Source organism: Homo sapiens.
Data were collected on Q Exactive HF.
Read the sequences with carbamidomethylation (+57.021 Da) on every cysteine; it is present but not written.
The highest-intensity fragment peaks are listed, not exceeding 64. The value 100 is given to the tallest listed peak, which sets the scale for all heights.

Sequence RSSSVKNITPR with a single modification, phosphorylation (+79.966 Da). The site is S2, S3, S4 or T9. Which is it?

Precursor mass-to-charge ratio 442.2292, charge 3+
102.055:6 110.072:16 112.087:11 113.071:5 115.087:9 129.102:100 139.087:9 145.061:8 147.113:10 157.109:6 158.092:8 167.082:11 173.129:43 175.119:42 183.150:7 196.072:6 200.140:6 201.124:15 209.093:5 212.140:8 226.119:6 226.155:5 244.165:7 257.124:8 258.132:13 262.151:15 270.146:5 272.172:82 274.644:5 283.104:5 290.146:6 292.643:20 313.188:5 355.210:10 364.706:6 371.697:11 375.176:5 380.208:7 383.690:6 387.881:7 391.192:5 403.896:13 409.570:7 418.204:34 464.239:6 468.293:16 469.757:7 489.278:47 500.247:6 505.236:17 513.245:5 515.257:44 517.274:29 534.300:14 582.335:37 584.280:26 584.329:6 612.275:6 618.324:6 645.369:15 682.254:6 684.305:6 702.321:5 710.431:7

Agreement with b4 at 418.204, b5 at 517.274 and b6 at 645.369 is found for T9 but not for S4. With the modification on T9 there is a fit to b4 at 418.204, b5 at 517.274 and b6 at 645.369; with it on S3 there is not. Fits T9, not S2: b4 at 418.204, b5 at 517.274 and b6 at 645.369. Site = T9; peptide = RSSSVKNIT(ph)PR.

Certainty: firm
Fragment ions:
112.087  immonium R-NH3
157.109  y1-H2O
158.092  y1-NH3
175.119  y1
272.172  y2
355.210  y3-H3PO4
371.697  b7-NH3^2+
380.208  b7^2+
409.570  p-H3PO4^3+
418.204  b4
468.293  y4-H3PO4
489.278  a5
500.247  b5-NH3
517.274  b5
582.335  y5-H3PO4
645.369  b6
710.431  y6-H3PO4